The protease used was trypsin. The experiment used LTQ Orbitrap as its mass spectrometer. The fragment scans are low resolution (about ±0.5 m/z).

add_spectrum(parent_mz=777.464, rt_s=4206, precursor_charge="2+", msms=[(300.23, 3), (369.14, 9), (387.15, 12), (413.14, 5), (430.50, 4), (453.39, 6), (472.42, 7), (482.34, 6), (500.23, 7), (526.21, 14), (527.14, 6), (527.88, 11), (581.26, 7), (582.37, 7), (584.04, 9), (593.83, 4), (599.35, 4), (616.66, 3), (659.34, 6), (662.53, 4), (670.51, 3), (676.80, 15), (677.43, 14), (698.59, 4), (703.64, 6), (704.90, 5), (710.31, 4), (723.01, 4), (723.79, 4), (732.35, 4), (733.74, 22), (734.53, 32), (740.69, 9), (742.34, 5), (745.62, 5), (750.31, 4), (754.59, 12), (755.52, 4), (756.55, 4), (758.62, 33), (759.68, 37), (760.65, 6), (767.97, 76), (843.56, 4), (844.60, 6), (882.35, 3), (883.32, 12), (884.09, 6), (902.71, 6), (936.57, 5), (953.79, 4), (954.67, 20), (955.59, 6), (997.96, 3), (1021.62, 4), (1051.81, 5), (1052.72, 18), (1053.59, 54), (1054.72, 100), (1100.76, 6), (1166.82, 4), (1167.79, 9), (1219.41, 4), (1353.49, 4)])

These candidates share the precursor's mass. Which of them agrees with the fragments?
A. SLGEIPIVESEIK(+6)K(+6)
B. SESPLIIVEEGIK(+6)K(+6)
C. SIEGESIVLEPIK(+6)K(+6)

A

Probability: 99%
Interpreted peaks:
369.14,b4-H2O+
387.15,b4+
472.42,a5+
482.34,b5-H2O+
500.23,b5+
527.88,y9++
599.35,y5-NH3+
677.43,y12++
710.31,b7+
745.62,y6+
767.97,prec-H2O++
844.60,y7+
1054.72,y9+
1167.79,y10+